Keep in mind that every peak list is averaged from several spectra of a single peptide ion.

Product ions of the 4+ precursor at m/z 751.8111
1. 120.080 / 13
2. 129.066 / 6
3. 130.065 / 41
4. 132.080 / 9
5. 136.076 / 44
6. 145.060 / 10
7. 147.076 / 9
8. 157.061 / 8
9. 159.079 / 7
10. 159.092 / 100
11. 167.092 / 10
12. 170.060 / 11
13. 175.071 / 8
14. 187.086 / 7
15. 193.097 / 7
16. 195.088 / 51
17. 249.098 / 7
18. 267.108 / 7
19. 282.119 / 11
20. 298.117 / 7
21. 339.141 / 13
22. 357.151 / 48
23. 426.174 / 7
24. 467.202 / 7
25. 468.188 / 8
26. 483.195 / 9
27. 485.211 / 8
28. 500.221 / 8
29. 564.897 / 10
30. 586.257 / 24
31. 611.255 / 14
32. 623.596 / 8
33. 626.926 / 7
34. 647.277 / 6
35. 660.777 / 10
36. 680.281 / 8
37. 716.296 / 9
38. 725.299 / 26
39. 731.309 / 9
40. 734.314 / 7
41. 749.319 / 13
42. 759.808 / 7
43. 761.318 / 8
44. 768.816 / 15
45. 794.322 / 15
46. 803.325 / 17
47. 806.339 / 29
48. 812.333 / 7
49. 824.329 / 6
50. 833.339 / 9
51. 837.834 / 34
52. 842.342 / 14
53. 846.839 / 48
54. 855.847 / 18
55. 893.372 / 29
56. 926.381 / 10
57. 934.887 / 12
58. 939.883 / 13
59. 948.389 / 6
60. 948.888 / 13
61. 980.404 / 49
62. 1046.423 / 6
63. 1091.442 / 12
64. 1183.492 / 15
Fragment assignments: y4 at 357.151 | y5 at 485.211 | y6 at 586.257 | y7 at 749.319 | y8 at 806.339 | y9 at 893.372 | y10 at 980.404 | b2 at 195.088 | b3 at 282.119 | b4 at 339.141 | b5 at 426.174 | b6 at 483.195 | b7 at 611.255 | b10 at 842.342 | b12 at 1046.423 | b13 at 1183.492 | b14++ at 660.777 | b15++ at 725.299 | b16++ at 768.816 | b17++ at 812.333 | b18++ at 855.847 | b19++ at 948.888 | y2-H2O at 145.060 | y5-H2O at 467.202 | y5-NH3 at 468.188 | y7-H2O at 731.309 | y11-NH3 at 1091.442 | b8-H2O at 680.281 | b10-H2O at 824.329 | b15-H2O++ at 716.296 | b16-H2O++ at 759.808 | b17-H2O++ at 803.325 | b18-H2O++ at 846.839 | b19-H2O++ at 939.883 | a2 at 167.092 | int SS-CO at 147.076 | int SS-H2O at 157.061 | int SS at 175.071 | int HE-H2O at 249.098 | int HE at 267.108 | immonium F at 120.080 | immonium Y at 136.076 | immonium W at 159.092
Suggested sequence: HGSGSGQSSGFGHHESSSWQSSGYTQHGSG (almost certain)
Modified residues: none
Formula: C123H170N42O48
Calculated monoisotopic mass: 3003.2153 Da
Explained intensity: 77%
Bond coverage: 22 of 29
Protein match: Hornerin (HRNR, Q86YZ3)
Protein's organism: Homo sapiens

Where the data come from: Origin (species): Homo sapiens. Frag. method: HCD.